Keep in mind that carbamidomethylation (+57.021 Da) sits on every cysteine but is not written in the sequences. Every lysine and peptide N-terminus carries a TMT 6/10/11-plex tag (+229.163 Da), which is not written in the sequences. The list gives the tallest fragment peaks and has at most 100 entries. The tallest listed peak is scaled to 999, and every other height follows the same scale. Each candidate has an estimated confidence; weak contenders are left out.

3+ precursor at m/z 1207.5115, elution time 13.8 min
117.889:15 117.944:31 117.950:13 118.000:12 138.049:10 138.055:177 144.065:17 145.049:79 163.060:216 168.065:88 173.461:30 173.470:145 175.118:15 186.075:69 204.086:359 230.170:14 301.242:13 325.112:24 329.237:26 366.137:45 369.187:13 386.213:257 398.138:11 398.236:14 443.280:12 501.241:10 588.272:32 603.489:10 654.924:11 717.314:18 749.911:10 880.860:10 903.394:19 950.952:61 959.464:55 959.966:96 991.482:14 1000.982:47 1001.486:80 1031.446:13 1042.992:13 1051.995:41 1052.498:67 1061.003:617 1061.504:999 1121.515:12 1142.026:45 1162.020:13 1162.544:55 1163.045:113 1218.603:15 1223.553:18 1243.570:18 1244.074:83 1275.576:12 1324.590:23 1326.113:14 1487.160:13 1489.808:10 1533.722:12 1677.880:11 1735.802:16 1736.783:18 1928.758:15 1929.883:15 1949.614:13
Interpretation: VNSN(+1702.58)GSVQWESDPNR
Conf.: highly likely, 90%
Modified residues: an N-glycan of composition HexNAc2Hex8 on N4; Elemental formula: C141[13C]4H231N26[15N]O79; Calculated monoisotopic mass: 3619.4993 Da; Matched intensity: 71%; Cleavages seen: 9 of 14; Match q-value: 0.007; Order not shown by the fragments: S3-V7, P13-N14
Fragment assignments: oxonium HexNAc fragment 138.055; oxonium HexNAc fragment 144.065; oxonium HexNAc-2H2O 168.065; y(1)+ 175.118; oxonium HexNAc-H2O 186.075; oxonium HexNAc 204.086; cleaved tag 230.170; a(1)+ 301.242; b(1)+ 329.237; oxonium HexHexNAc 366.137; y(3)-NH3+ 369.187; y(3)+ 386.213; b(2)+ 443.280; y(4)+ 501.241; y(5)+ 588.272; y(6)+ 717.314; y(7)+ 903.394; Y0++ 959.464; Y0++ 13C 959.966; y(8)+ 1031.446; Y1++ 1061.003; Y1++ 13C 1061.504; Y2++ 1162.544; Y2++ 13C 1163.045; Y3++ 1243.570; Y4++ 1324.590

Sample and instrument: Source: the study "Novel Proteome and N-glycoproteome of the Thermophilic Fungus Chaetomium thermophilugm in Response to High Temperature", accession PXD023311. Biological source: Thermochaetoides thermophila. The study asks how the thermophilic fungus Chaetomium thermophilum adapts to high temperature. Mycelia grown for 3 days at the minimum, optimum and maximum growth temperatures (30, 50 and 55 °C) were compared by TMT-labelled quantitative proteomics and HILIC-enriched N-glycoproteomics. Sample conditions: strain: CGMCC 3.17990; material: mycelium; medium: CCM medium; time: 3 days growth; temperature: 30, 50 and 55 °C mixed in one TMT set; fraction: 9. The peptides come from proteins digested with trypsin. Instrument: Q Exactive Plus; fragmentation: HCD.